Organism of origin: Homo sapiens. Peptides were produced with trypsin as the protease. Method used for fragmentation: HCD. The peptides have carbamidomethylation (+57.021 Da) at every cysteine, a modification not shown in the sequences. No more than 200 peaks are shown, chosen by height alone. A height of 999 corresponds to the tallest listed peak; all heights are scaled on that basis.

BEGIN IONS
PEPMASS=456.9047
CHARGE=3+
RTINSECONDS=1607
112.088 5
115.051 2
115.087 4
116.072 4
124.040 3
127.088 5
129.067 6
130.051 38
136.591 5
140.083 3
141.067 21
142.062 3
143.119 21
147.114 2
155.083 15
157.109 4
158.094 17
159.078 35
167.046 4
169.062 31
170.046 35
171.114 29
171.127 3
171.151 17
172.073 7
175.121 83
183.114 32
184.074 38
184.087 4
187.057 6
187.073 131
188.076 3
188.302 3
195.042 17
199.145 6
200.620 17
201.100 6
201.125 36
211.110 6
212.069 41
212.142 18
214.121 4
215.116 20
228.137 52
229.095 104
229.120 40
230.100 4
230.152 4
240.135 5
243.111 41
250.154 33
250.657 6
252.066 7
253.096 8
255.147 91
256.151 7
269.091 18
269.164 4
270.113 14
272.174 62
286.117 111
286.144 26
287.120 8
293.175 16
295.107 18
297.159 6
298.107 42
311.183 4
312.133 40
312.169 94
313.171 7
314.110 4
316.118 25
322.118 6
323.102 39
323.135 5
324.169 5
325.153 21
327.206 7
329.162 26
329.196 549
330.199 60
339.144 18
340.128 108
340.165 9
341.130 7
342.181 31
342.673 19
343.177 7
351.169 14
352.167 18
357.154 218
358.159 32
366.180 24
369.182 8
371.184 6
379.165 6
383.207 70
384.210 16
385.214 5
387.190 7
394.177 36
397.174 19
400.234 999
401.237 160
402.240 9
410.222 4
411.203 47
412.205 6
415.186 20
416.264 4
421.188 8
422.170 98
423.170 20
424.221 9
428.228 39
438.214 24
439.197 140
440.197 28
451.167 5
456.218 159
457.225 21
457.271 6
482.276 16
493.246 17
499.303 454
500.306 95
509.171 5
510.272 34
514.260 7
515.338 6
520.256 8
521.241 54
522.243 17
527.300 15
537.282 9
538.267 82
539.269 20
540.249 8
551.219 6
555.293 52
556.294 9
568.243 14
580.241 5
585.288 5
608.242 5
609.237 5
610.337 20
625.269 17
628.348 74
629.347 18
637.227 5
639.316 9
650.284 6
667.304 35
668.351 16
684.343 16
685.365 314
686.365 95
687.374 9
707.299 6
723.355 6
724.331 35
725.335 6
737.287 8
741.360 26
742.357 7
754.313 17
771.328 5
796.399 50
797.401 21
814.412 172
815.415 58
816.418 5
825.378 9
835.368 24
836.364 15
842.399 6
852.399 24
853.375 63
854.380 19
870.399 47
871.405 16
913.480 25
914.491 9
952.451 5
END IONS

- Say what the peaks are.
  y4 = 400.234; y3 = 329.196; y5 = 499.303; y7 = 685.365; b4 = 357.154; y8 = 814.412; y4+i = 401.237; b5-NH3 = 439.197; internal EG = 187.073; b3 = 286.117; b4-NH3 = 340.128; b2 = 229.095; y7+i = 686.365; y5+i = 500.306; y3-NH3 = 312.169; y2-NH3 = 255.147; y1 = 175.121; b6-NH3 = 538.267; y6 = 628.348; y4-NH3 = 383.207; b9-NH3 = 853.375; y2 = 272.174; y3+i = 330.199; y8+i = 815.415; b6 = 555.293; internal GAV = 228.137; y8-H2O = 796.399; b9 = 870.399; internal EGE-H2O = 298.107; internal NGA = 243.111; b2-NH3 = 212.069; internal VE = 229.120; internal VE-CO = 201.125; internal EG-CO = 159.078; b8-NH3 = 724.331; b7-NH3 = 667.304; y5^2 = 250.154; b4+i = 358.159; internal EG-H2O = 169.062; internal NGAV = 342.181; internal AV = 171.114; b5-NH3+i = 440.197; a4 = 329.162; internal VEG = 286.144; b8 = 741.360; internal EGE = 316.118; y9 = 913.480; b9-H2O = 852.399; b5-H2O = 438.214; internal AV-CO = 143.119; y8-H2O+i = 797.401; b6-NH3+i = 539.269; y6-H2O = 610.337; internal VEGE = 415.186; b9-NH3+i = 854.380; b4-H2O = 339.144; y6+i = 629.347; b3-NH3 = 269.091; y1-NH3 = 158.094; y4^2 = 200.620; internal VV-CO = 171.151; y4-NH3+i = 384.210; b7 = 684.343; y5-NH3 = 482.276; b9+i = 871.405; internal GP = 155.083; a6 = 527.300; y4+2i = 402.240; b6-H2O = 537.282; y9+i = 914.491; b6+i = 556.294; y7+2i = 687.374; b3+i = 287.120; b8+i = 742.357; y3-NH3+i = 313.171; y2-NH3+i = 256.151; b4-NH3+i = 341.130; internal NG = 172.073; internal GAVV = 327.206; b8-H2O = 723.355; internal VV = 199.145; b8-NH3+i = 725.335; y5^2+i = 250.657; a2 = 201.100; internal VE-H2O = 211.110; internal GA = 129.067; internal GP-CO = 127.088; b10-NH3 = 952.451; y8+2i = 816.418; internal VVEG = 385.214; immonium R-NH3 = 112.088; y2^2 = 136.591; y3-H2O = 311.183; b2+i = 230.100; y1-H2O = 157.109; internal EG+i = 188.076

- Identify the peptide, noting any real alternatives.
  1) NNGAVVEGEVAGPR [99%]

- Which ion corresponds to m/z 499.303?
  m/z 499.303 is y5: the last 5 residues (VAGPR), charge 1+.

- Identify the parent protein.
  Leucine-rich repeat and immunoglobulin-like domain-containing nogo receptor-interacting protein 2 (LINGO2, Q7L985), residues 586 to 599.